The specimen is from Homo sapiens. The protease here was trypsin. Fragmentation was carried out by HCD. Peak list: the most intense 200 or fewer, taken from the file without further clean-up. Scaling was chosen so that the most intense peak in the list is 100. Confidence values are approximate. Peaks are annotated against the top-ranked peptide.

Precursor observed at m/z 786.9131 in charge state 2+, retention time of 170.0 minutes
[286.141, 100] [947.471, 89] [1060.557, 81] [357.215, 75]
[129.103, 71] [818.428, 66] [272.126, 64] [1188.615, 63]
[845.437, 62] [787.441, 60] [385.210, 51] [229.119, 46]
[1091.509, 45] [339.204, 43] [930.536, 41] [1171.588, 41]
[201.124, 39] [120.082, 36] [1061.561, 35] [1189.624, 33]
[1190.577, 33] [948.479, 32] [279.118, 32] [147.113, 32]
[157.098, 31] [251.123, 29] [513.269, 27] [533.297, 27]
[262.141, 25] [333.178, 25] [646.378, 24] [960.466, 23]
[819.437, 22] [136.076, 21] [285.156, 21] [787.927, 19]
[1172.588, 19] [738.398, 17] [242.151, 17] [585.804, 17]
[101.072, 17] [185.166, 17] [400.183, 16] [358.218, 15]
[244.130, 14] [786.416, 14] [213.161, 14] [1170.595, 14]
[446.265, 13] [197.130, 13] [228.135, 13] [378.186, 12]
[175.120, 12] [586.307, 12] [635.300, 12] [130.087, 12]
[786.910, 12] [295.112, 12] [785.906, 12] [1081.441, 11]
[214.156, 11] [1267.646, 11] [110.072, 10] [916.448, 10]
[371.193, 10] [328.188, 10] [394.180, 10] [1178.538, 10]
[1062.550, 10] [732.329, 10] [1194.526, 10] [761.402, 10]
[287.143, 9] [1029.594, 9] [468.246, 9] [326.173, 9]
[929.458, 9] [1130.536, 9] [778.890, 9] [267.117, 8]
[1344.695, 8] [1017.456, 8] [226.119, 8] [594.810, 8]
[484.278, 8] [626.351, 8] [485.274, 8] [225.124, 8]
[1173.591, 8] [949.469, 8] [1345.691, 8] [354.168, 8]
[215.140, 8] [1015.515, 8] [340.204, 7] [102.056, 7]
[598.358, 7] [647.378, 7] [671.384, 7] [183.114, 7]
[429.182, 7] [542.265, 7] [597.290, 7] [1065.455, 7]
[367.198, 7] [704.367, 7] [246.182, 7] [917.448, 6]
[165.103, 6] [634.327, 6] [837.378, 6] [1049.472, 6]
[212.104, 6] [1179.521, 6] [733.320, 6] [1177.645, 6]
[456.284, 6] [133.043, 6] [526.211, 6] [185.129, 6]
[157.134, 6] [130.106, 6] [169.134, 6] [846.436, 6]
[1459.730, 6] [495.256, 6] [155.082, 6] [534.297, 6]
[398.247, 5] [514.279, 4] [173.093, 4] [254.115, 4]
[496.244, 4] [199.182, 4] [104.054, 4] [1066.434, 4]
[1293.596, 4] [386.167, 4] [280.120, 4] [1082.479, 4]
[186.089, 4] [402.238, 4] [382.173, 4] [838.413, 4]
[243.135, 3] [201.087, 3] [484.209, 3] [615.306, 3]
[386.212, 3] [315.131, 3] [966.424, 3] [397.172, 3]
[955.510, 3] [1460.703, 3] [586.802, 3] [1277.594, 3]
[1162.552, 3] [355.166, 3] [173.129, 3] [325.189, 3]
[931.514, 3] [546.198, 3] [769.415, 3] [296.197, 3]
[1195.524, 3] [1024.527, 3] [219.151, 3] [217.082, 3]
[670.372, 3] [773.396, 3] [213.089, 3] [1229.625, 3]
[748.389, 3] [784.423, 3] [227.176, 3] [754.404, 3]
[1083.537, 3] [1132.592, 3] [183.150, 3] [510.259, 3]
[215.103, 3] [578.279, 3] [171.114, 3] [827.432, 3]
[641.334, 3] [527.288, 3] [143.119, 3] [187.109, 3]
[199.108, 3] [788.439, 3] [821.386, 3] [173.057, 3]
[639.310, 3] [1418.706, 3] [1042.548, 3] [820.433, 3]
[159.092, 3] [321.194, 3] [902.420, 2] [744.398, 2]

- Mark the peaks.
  [(147.113, "y1+"), (262.141, "y2+"), (333.178, "y3+"), (446.265, "y4+"), (533.297, "y5+"), (646.378, "y6+"), (761.402, "y7+"), (818.428, "y8+"), (947.471, "y9+"), (1060.557, "y10+"), (1188.615, "y11+"), (594.810, "y11++"), (1344.695, "y13+"), (1459.730, "y14+"), (229.119, "b2+"), (286.141, "b3+"), (385.210, "b4+"), (513.269, "b5+"), (626.351, "b6+"), (129.103, "y1-H2O+"), (130.087, "y1-NH3+"), (244.130, "y2-H2O+"), (929.458, "y9-H2O+"), (1042.548, "y10-H2O+"), (1170.595, "y11-H2O+"), (1171.588, "y11-NH3+"), (585.804, "y11-H2O++"), (367.198, "b4-H2O+"), (495.256, "b5-H2O+"), (496.244, "b5-NH3+"), (201.124, "a2+"), (357.215, "a4+"), (485.274, "a5+"), (598.358, "a6+"), (786.910, "precursor++"), (157.098, "int. GV"), (157.134, "int. LA-CO"), (173.057, "int. DG"), (185.129, "int. LA"), (214.156, "int. QL-CO"), (215.140, "int. LE-CO"), (225.124, "int. LE-H2O"), (228.135, "int. VQ"), (242.151, "int. QL"), (243.135, "int. LE"), (272.126, "int. DGV"), (285.156, "int. GVQ"), (371.193, "int. QLE"), (400.183, "int. DGVQ"), (101.072, "Imm-Q"), (102.056, "Imm-E"), (130.106, "y1-H2O+ 13C"), (287.143, "b3+ 13C"), (358.218, "a4+ 13C"), (386.212, "b4+ 13C"), (534.297, "y5+ 13C"), (586.307, "y11-H2O++ 13C"), (647.378, "y6+ 13C"), (819.437, "y8+ 13C"), (820.433, "y8+ 13C2"), (948.479, "y9+ 13C"), (1061.561, "y10+ 13C"), (1172.588, "y11-NH3+ 13C"), (1173.591, "y11-NH3+ 13C2"), (1189.624, "y11+ 13C"), (1345.691, "y13+ 13C")]

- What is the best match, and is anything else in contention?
  LDGVQLEGDLSLADK - 0.99

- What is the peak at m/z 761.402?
  For m/z 761.402, the assignment is y7+: the last 7 residues (DLSLADK), charge 1+.

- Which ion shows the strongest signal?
  The ion observed at m/z 286.141 is b3+. It represents the first 3 residues (LDG), charge 1+.

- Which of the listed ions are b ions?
  b2, b3, b4, b5 and b6.

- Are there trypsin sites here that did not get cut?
  Zero missed sites.